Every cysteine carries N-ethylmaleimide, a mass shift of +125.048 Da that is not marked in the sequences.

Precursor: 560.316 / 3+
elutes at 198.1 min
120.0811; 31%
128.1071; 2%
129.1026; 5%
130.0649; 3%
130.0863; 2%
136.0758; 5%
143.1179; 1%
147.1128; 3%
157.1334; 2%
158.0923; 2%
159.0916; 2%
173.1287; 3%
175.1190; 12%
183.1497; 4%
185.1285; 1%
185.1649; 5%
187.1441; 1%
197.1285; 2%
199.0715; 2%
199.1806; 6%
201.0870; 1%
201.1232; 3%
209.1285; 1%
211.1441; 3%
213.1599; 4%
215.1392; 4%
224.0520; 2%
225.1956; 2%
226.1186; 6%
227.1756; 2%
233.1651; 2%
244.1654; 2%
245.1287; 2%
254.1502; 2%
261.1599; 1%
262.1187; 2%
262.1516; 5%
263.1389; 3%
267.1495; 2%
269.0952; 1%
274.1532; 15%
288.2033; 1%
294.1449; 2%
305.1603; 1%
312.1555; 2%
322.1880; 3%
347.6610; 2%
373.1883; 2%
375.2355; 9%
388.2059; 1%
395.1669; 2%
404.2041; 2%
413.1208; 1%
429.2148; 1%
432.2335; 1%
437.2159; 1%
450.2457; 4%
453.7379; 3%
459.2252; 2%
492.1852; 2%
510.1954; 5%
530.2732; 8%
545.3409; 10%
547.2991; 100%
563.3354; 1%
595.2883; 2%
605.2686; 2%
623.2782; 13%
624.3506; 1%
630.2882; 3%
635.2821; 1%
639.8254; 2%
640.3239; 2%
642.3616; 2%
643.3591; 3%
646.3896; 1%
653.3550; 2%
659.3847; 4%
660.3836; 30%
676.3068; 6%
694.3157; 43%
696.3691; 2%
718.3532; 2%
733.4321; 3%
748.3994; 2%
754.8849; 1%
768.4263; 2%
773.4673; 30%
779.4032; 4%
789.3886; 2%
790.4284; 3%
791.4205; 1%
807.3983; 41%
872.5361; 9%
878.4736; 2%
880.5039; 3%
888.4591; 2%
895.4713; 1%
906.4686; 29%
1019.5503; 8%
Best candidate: (ac)-SQHDLAIVIIPQFR
Estimated probability: 85%
Could also be: none found
Mods: acetylation on the N-terminus
Chemical formula: C77H123N21O21
Cleavages seen: 11 of 13
Observed mass: 1677.926 Da
Residues whose order the peaks leave open: S1-H3
Peak identities:
| m/z | ion |
|---|---|
| 175.12 | y1 |
| 322.19 | y2 |
| 450.25 | y3 |
| 547.30 | y4 |
| 274.15 | y4^2 |
| 660.38 | y5 |
| 773.47 | y6 |
| 872.54 | y7 |
| 395.17 | b3 |
| 510.20 | b4 |
| 623.28 | b5 |
| 694.32 | b6 |
| 347.66 | b6^2 |
| 807.40 | b7 |
| 404.20 | b7^2 |
| 906.47 | b8 |
| 453.74 | b8^2 |
| 1019.55 | b9 |
| 158.09 | y1-NH3 |
| 305.16 | y2-NH3 |
| 432.23 | y3-H2O |
| 530.27 | y4-NH3 |
| 643.36 | y5-NH3 |
| 492.19 | b4-H2O |
| 605.27 | b5-H2O |
| 676.31 | b6-H2O |
| 789.39 | b7-H2O |
| 888.46 | b8-H2O |
| 595.29 | a5 |
| 779.40 | a7 |
| 878.47 | a8 |
| 157.13 | internal LA-CO |
| 183.15 | internal IP-CO |
| 185.13 | internal LA |
| 185.16 | internal IV-CO |
| 199.18 | internal II-CO |
| 211.14 | internal IP |
| 213.16 | internal IV |
| 226.12 | internal PQ |
| 227.18 | internal II |
| 373.19 | internal PQF |
| 437.22 | internal HDLA |
| 120.08 | Imm-F |

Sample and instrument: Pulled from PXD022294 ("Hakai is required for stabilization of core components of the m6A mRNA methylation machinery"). Source species: Drosophila melanogaster. Sample conditions: strain: S2R+; material: cells; genotype: control knockdown (lacZ dsRNA). For digestion, trypsin was used. Tandem mass spectra were obtained on Q Exactive Plus by means of HCD fragmentation.